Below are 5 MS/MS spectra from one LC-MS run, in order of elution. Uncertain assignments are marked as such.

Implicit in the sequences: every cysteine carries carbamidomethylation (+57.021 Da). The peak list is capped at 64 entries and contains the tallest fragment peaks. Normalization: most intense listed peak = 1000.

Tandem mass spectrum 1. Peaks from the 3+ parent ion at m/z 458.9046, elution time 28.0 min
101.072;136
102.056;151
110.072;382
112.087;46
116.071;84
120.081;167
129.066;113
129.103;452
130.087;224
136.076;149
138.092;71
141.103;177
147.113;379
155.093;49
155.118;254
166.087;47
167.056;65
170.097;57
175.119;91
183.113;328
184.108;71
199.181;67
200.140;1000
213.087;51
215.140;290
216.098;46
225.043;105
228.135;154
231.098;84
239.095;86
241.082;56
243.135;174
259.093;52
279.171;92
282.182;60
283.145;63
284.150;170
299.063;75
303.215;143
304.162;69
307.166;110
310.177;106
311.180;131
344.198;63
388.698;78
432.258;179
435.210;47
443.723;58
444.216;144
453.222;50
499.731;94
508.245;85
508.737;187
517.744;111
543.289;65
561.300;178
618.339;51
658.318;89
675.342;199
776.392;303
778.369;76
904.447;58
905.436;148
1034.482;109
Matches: none found
Some peaks fit a peptide that may have been co-isolated: NLIEQTNEERK [z=3] - y1 147.113, b2 228.135, y2 303.215, y3 432.258, y4 561.300, y5 675.342, y6 776.392, y7 904.447

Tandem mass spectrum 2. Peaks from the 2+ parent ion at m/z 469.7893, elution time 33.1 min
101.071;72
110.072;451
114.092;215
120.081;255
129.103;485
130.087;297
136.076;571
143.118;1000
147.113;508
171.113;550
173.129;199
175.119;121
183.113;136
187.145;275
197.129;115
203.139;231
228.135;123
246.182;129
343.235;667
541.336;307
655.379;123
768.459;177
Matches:
1. AVLNPTPVK [99%]
Peak labels: {"147.113": "y1", "246.182": "y2", "343.235": "y3", "541.336": "y5", "655.379": "y6", "768.459": "y7", "171.113": "b2", "129.103": "y1-H2O", "130.087": "y1-NH3", "143.118": "a2", "197.129": "int PV", "228.135": "int LN"}

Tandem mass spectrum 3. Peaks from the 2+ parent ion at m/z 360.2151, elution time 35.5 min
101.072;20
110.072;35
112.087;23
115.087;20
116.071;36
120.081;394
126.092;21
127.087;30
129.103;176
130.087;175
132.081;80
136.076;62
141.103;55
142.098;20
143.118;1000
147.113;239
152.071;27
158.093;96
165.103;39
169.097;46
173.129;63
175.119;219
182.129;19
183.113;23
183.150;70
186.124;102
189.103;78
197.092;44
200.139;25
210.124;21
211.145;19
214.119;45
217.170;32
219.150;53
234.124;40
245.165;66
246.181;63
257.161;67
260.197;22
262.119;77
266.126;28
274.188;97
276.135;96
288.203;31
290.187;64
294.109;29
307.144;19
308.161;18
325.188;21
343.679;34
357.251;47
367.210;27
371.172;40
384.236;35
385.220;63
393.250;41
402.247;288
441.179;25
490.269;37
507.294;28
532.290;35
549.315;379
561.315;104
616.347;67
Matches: no peptide assigned

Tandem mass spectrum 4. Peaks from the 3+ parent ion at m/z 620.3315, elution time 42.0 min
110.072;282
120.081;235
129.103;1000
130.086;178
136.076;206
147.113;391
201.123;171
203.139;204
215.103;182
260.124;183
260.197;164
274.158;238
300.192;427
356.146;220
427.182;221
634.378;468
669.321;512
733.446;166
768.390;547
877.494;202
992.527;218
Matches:
1. GGKPEEAVVDGSVSSTVLK [90%]
Peak labels: {"147.113": "y1", "260.197": "y2", "634.378": "y6", "733.446": "y7", "877.494": "y9", "992.527": "y10", "669.321": "b7", "768.390": "b8", "129.103": "y1-H2O", "130.086": "y1-NH3", "201.123": "int TV", "215.103": "int VD", "356.146": "int PEE", "427.182": "int PEEA"}

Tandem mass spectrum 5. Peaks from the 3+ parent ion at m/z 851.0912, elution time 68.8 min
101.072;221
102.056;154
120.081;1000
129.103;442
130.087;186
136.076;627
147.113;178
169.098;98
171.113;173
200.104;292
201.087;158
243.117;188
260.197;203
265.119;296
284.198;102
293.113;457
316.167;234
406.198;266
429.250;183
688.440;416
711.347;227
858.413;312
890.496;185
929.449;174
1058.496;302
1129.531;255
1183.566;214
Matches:
1. VREYYFAEAQAADFSDPAFILK [90%]
Peak labels: {"147.113": "y1", "260.197": "y2", "688.440": "y6", "890.496": "y8", "711.347": "b5", "858.413": "b6", "929.449": "b7", "1058.496": "b8", "1129.531": "b9", "129.103": "y1-H2O", "130.087": "y1-NH3", "169.098": "int PA", "200.104": "int AQ", "201.087": "int AE", "265.119": "int EY-CO", "293.113": "int EY", "316.167": "int PAF", "429.250": "int PAFI", "101.072": "immonium Q", "102.056": "immonium E", "120.081": "immonium F", "136.076": "immonium Y"}

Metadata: The sample material stems from Equus caballus. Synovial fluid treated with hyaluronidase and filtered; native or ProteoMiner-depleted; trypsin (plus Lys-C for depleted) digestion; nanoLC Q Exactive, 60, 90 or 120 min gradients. The protease used was trypsin. Data acquired on Q Exactive.